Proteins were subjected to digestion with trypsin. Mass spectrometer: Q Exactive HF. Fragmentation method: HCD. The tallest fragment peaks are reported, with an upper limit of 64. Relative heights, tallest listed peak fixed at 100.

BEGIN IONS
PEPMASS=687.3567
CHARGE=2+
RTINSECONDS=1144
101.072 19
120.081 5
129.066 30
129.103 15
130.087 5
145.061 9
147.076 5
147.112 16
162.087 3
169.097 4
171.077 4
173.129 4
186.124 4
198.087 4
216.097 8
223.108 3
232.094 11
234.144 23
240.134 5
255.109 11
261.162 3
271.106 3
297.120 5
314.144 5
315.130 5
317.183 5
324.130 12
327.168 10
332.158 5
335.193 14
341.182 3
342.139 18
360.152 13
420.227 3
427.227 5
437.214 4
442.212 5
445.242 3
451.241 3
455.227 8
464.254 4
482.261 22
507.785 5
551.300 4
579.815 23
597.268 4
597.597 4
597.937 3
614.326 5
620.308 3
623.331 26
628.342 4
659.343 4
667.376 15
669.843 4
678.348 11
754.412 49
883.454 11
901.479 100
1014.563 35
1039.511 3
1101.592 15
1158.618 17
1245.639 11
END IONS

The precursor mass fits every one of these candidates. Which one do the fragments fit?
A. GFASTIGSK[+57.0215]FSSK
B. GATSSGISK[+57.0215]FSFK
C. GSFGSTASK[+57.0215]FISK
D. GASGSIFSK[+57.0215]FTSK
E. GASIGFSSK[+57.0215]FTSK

Answer: D (GASGSIFSK[+57.0215]FTSK). Compare the matched b and y ions: 2 for A, 4 for B, 3 for C, 21 for D and 14 for E.

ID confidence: fairly high
Fragment assignments: y1 147.11, y2 234.14, y3 335.19, y4 482.26, y5 667.38, y6 754.41, y7 901.48, y7++ 451.24, y8 1014.56, y8++ 507.79, y9 1101.59, y9++ 551.30, y10 1158.62, y10++ 579.82, y11 1245.64, y11++ 623.33, b2 129.07, b3 216.10, b5 360.15, b7 620.31, b10 1039.51, y1-H2O 129.10, y1-NH3 130.09, y3-H2O 317.18, y4-H2O 464.25, y7-H2O 883.45, y11-H2O++ 614.33, b3-H2O 198.09, b4-H2O 255.11, b5-H2O 342.14, b6-H2O 455.23, a2 101.07, a5 332.16, parent-H2O++ 678.35, internal-SG 145.06, internal-SGS 232.09, internal-IF 261.16, internal-FSK[+57.0215] 420.23, imm. F 120.08